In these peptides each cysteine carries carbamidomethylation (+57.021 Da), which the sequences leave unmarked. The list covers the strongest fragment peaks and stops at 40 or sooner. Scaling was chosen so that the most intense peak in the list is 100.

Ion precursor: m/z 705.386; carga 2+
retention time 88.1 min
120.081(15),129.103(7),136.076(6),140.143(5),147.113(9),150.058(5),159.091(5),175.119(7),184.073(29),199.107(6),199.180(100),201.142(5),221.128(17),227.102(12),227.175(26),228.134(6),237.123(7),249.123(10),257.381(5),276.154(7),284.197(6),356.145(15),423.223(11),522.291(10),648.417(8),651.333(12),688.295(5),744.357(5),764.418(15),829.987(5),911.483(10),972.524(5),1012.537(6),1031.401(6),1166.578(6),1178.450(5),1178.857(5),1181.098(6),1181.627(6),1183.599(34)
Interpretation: IIGNTFIEVFEK (0.99)
Modified residues: none; Chemical formula: C67H104N14O19; Bonds covered: 10 of 11; Order not fixed by the main ion series: none
Peaks accounted for: [(147.113, "y(1)"), (276.154, "y(2)"), (423.223, "y(3)"), (522.291, "y(4)"), (651.333, "y(5)"), (764.418, "y(6)"), (911.483, "y(7)"), (1012.537, "y(8)"), (1183.599, "y(10)"), (227.175, "b(2)"), (284.197, "b(3)"), (129.103, "y(1)-H2O"), (1166.578, "y(10)-NH3"), (199.180, "a(2)"), (221.128, "TF-CO internal"), (249.123, "TF internal"), (120.081, "immonium F")]

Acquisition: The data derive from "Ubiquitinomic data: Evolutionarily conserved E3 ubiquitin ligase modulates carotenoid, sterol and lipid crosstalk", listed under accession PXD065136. Species sampled: Phaffia rhodozyma. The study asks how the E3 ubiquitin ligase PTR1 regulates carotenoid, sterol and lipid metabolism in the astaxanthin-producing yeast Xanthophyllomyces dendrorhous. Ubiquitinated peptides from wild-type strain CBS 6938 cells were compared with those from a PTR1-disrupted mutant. Sample conditions: strain: CBS 6938; genotype: wild type; material: cells; time: 12 h culture; extract: K-ε-GG ubiquitin remnant peptide enrichment. The digesting enzyme was trypsin. Measured on Q Exactive HF-X (HCD).